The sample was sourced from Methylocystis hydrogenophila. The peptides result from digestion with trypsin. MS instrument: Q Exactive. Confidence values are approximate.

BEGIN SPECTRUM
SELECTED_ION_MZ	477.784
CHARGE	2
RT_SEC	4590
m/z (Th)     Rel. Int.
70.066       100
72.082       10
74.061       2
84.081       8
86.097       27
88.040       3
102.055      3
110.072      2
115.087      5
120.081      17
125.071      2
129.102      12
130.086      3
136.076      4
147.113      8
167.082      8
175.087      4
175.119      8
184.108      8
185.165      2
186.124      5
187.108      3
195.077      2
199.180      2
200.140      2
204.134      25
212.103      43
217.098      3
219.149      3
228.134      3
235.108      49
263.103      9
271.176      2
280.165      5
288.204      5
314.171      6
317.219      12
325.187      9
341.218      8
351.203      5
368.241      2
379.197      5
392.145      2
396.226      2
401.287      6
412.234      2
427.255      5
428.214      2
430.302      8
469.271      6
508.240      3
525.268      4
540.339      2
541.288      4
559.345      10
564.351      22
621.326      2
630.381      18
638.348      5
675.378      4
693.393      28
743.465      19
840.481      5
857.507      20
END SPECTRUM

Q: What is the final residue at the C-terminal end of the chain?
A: K = lysine.

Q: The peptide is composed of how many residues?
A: 9 residues.

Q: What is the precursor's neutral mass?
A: Take the m/z, subtract 1.00728, multiply what remains by 2, and you get 953.553 Da.

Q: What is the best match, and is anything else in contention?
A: PNLAELLGK
Confidence: firm
Close rivals: n/a

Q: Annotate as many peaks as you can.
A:
immonium P	70.07
b2	212.10
immonium L/I	86.10
y2	204.13
y8	857.51
y7	743.47
y6	630.38
y3	317.22
y1-H2O	129.10
y5	559.35
b3	325.19
y1	147.11
a2	184.11
y4	430.30
immonium K-NH3	84.08
int LAE	314.17
prec-NH3++	469.27
y2-H2O	186.12
int LAEL	427.26
y8-NH3	840.48
b6	638.35
b4-NH3	379.20
b5	525.27
y1-NH3	130.09
immonium E	102.06
int NL	228.13
b5-NH3	508.24
y2-NH3	187.11
int NLAE	428.21
int NL-CO	200.14
b2-NH3	195.08
b6-NH3	621.33
b4	396.23

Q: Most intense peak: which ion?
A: m/z: 70.066 | Ion: immonium P | Description: the immonium ion of proline

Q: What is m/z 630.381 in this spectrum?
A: What appears at m/z 630.381 is y6, namely the last 6 residues (AELLGK), charge 1+.

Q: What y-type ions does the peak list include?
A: y1, y2, y3, y4, y5, y6, y7 and y8.

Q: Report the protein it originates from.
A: Metallophosphoesterase (F7D13_01170, A0ABX6ECU5, Methylocystis rosea), residues 19 to 27; the same sequence is also encoded elsewhere (other genes: 1).